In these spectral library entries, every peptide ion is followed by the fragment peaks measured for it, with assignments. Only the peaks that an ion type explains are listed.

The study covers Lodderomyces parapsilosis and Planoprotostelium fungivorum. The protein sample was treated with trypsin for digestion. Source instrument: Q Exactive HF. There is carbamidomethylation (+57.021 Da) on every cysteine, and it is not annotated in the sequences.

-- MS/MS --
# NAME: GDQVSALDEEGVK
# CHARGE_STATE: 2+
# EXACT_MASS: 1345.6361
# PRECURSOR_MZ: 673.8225
#  m/z  Intensität  Zuordnung
1  947.466  100  y9
2  301.114  91  b3
3  173.056  80  b2
4  303.203  63  y3
5  432.249  45  y4
6  676.316  36  y6
7  561.289  35  y5
8  147.113  31  y1
9  129.103  30  y1-H2O
10  860.442  30  y8
11  283.103  27  b3-H2O
12  789.399  26  y7
13  1046.536  22  y10
14  130.086  22  y1-NH3
15  374.120  17  internal-DEE
16  431.142  17  internal-DEEG
17  273.119  16  a3
18  543.281  13  y5-H2O
19  258.146  13  internal-VSA
20  387.187  13  internal-SALD
21  284.089  12  b3-NH3
Reliability: high, 99%

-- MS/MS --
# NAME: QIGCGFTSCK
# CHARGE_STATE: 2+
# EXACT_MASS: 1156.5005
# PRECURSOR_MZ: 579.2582
#  m/z  Intensität  Zuordnung
1  214.155  100  a2
2  307.143  92  y2
3  495.224  74  y4
4  394.177  70  y3
5  133.043  65  Imm-C(cam)
6  120.081  54  Imm-F
7  699.312  52  y6
8  129.103  51  y1-H2O
9  916.360  43  y8
10  147.113  42  y1
11  130.087  42  y1-NH3
12  225.124  33  b2-NH3
13  299.172  26  b3
14  289.131  24  y2-H2O
15  859.338  17  y7
Reliability: high, 99%